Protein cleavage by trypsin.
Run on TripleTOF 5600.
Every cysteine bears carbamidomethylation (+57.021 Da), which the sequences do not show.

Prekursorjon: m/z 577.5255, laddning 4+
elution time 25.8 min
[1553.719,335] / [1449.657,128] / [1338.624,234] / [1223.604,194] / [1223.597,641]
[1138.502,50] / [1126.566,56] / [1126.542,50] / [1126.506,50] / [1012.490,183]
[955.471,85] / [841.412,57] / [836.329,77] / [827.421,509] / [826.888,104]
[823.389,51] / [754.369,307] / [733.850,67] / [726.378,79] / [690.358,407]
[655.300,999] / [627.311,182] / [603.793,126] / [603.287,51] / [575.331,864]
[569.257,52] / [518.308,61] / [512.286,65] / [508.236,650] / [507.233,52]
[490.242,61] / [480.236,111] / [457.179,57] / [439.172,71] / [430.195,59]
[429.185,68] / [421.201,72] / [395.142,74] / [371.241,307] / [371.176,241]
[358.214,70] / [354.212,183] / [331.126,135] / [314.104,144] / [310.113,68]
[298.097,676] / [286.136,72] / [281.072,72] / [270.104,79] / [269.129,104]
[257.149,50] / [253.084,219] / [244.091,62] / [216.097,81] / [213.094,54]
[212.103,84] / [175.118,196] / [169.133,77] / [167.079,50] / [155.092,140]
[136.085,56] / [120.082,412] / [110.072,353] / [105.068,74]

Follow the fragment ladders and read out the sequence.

The precursor has m/z 577.5255 and charge 4+, which gives a neutral mass of 2306.073 Da.

The y ions, taken from the C-terminus, build up from water plus a proton (19.018):
y1 175.118: +156.100 = R
y3 371.241: +196.123 = maybe P + V; order not shown
y4 518.308: +147.067 = F
y5 575.331: +57.023 = G
y6 690.358: +115.027 = D
y7 827.421: +137.063 = H
y8 955.471: +128.050 = Q
y9 1012.490: +57.019 = G
y10 1126.542: +114.052 = N
y11 1223.597: +97.055 = P
y12 1338.624: +115.027 = D
y14 1553.719: +215.095 = maybe N + T, or Q + S; order not shown
From the last y ion to the intact peptide (MH+): 753.36 = an unresolved gap

Reading the b ions from the N-terminus, with a proton (1.007) as the start:
b2 298.097: +297.090 = maybe C(+57.02) + H; order not shown
b3 395.142: +97.045 = P
b4 508.236: +113.094 = L/I
b5 655.300: +147.064 = F
b6 754.369: +99.069 = V
b7 841.412: +87.043 = S

Joining the ladders at b 841.412 and y 1338.624: 128.05 = Q

That gives <297.090>PLFVSQDPNGQHDGF<196.123>R; these steps do not settle the rest. Mass does not tell L from I, so L stands for either.

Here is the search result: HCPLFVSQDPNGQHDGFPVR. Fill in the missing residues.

- HC[Carbamidomethyl]: calculated 297.090, observed 297.090
- PV: calculated 196.121, observed 196.123
Total: 2306.065 Da calculated, 2306.073 Da from the precursor.

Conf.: very strong
Assignments: 175.118 y1 | 371.241 y3 | 518.308 y4 | 575.331 y5 | 690.358 y6 | 827.421 y7 | 955.471 y8 | 1012.490 y9 | 1126.542 y10 | 1223.597 y11 | 1338.624 y12 | 733.850 y13²⁺ | 1553.719 y14 | 826.888 y15²⁺ | 298.097 b2 | 395.142 b3 | 508.236 b4 | 655.300 b5 | 754.369 b6 | 841.412 b7 | 421.201 b7²⁺ | 354.212 y3-NH3 | 603.287 y11-H2O²⁺ | 603.793 y11-NH3²⁺ | 1449.657 y13-NH3 | 823.389 b7-H2O | 270.104 a2 | 480.236 a4 | 627.311 a5 | 726.378 a6 | 212.103 int(PN) | 216.097 int(SQ) | 244.091 int(QD) | 310.113 int(HDG) | 331.126 int(SQD) | 358.214 int(PLF) | 371.176 int(CPL) | 430.195 int(VSQD) | 110.072 immonium H | 120.082 immonium F